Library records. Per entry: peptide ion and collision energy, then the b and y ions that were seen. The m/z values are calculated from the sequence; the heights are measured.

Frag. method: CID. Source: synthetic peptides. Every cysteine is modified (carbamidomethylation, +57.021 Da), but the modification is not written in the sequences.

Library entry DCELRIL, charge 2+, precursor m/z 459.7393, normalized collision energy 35
132.102 12 y1
245.186 29 y2
276.065 23 b2
322.211 1 y5²⁺
337.650 11 b5²⁺
394.192 100 b6²⁺
401.287 45 y3
402.226 22 y6²⁺
405.107 18 b3
514.371 46 y4
518.192 14 b4
643.414 88 y5
674.293 34 b5
787.377 79 b6
803.444 4 y6

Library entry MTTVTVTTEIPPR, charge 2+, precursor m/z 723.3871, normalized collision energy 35
233.095 1 b2
272.172 2 y2
334.143 1 b3
369.224 100 y3
407.227 1 y7²⁺
433.212 2 b4
482.309 17 y4
507.285 1 y9²⁺
534.259 2 b5
607.343 2 y11²⁺
611.351 8 y5
633.328 6 b6
657.867 5 y12²⁺
712.399 8 y6
734.375 1 b7
813.446 24 y7
835.423 1 b8
912.515 9 y8
964.466 7 b9
1013.563 14 y9
1077.550 44 b10
1112.631 3 y10
1174.602 1 b11
1213.679 4 y11
1271.655 3 b12
1314.726 1 y12

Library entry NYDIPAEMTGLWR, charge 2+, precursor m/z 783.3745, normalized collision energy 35
278.114 11 b2
361.198 2 y2
382.200 1 y6²⁺
393.140 23 b3
474.282 1 y3
482.239 1 y8²⁺
506.225 18 b4
531.304 6 y4
587.308 1 y10²⁺
603.277 1 b5
632.352 4 y5
674.314 1 b6
726.353 2 y12²⁺
763.392 4 y6
803.357 1 b7
892.435 2 y7
934.398 1 b8
963.472 2 y8
1035.445 2 b9
1060.524 100 y9
1092.467 1 b10
1173.609 4 y10
1205.551 2 b11
1288.635 7 y11
1391.630 1 b12
1451.699 1 y12

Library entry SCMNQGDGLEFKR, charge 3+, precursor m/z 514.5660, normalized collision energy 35
175.119 1 y1
225.645 1 y3²⁺
248.070 9 b2
290.166 1 y4²⁺
303.214 1 y2
375.219 6 y6²⁺
379.110 3 b3
432.732 1 y7²⁺
450.282 3 y3
461.243 7 y8²⁺
493.153 5 b4
525.272 3 y9²⁺
579.325 2 y4
582.294 25 y10²⁺
621.212 1 b5
647.814 100 y11²⁺
678.233 1 b6
727.829 3 y12²⁺
749.430 2 y6
793.260 1 b7
850.282 1 b8
864.457 1 y7
921.479 1 y8
1092.408 1 b10
1163.580 1 y10
1239.477 1 b11